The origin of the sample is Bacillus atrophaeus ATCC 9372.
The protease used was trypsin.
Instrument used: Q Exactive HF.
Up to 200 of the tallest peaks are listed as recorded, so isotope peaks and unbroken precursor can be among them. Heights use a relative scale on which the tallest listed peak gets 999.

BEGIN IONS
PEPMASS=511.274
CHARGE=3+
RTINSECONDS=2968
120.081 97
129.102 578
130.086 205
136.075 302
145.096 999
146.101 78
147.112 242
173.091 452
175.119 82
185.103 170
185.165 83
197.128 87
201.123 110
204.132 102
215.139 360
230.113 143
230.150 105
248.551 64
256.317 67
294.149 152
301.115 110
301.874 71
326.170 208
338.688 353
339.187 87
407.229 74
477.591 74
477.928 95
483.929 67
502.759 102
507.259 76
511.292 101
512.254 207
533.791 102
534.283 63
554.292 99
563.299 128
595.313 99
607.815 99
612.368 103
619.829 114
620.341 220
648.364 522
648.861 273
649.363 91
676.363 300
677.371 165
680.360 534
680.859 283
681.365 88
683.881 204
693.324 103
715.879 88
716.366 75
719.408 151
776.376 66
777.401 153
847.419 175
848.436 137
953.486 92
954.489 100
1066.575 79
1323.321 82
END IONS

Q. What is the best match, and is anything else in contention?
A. TAGLNHRDLFLM[Oxidation]K
Match probability: 0.99
Alternatives: none close

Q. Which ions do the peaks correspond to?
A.
145.096	a2
129.102	y1-H2O
680.360	y11++
648.364	y11-CH4SO++
173.091	b2
680.859	y11++ 13C
648.861	y11-CH4SO++ 13C
147.112	y1
130.086	y1-NH3
683.881	y12-CH4SO++
847.419	b8-H2O
294.149	y2
230.113	b3
563.299	b10++
619.829	b11++
230.150	y2-CH4SO
554.292	y4
595.313	y9++
120.081	imm F
477.928	y12+++ 13C
649.363	y11-CH4SO++ 13C2
715.879	y12++
681.365	y11++ 13C2
146.101	a2 13C
407.229	y3
477.591	y12+++